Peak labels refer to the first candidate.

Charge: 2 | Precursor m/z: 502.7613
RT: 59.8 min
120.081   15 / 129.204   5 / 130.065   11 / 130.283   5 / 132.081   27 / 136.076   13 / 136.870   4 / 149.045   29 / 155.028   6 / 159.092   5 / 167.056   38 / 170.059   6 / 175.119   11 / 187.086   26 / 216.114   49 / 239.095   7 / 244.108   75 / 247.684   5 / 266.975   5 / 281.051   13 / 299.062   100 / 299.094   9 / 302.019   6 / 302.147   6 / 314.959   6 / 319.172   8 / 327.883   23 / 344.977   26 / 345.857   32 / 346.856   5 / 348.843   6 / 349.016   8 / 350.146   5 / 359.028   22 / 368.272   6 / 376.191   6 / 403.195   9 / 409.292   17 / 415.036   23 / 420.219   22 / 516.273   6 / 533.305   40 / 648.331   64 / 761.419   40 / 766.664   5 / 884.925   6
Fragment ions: y1 +R at 175.119, y3 +SG at 319.172, y4 +T at 420.219, y5 +I at 533.305, y6 +D at 648.331, y7 +I at 761.419, b2 +GW at 244.108, y3-NH3 at 302.147, y4-NH3 at 403.195, y5-NH3 at 516.273, a2 at 216.114, imm W at 159.092
Peptide: GWIDITSGR [very strong, 99%]
Formula: C44H69N13O14
Matched intensity: 39%
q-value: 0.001
Source protein: Tetratricopeptide repeat protein 21B (PTSG_12640, F2UGD8)
Location: 155-163
Residues whose order the peaks leave open: G1-W2, S7-G8

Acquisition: The proteins underwent trypsin digestion.